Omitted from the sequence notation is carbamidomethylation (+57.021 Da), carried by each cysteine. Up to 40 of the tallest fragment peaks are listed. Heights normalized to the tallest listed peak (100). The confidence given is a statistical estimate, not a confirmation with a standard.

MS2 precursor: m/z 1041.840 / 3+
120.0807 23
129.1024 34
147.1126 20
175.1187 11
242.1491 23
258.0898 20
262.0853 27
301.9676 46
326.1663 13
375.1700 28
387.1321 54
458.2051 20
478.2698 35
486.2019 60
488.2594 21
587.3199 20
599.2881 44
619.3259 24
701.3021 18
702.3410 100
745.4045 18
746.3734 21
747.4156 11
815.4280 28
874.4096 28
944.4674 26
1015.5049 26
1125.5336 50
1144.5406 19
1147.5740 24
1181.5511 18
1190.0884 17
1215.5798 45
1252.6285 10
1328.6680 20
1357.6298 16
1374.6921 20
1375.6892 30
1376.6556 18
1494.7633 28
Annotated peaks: y1+ (147.1126), y4+ (478.2698), y21++ (1125.5336), b2+ (258.0898), b3+ (387.1321), b4+ (486.2019), b5+ (599.2881), b7+ (874.4096), y1-H2O+ (129.1024), y12-H2O+ (1376.6556), b11-H2O+ (1252.6285), a4+ (458.2051), internal AGI (242.1491), Imm-F (120.0807)
Ranking: {"CPEVLFQPSLVGMEAAGIHETTYN[Deamidated]SIMK": 0.55, "CPEVLFQPSLVGMEAAGIHETTYNSIMK as its M+1 isotope": 0.20, "none of these": 0.25}
The extra dalton could be deamidation or an isotope peak.

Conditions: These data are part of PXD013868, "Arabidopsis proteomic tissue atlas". The specimen is from Arabidopsis thaliana. The sample: strain: Columbia-0; genotype: wild type. Proteins were digested with trypsin. Which instrument and fragmentation? Q Exactive HF and HCD.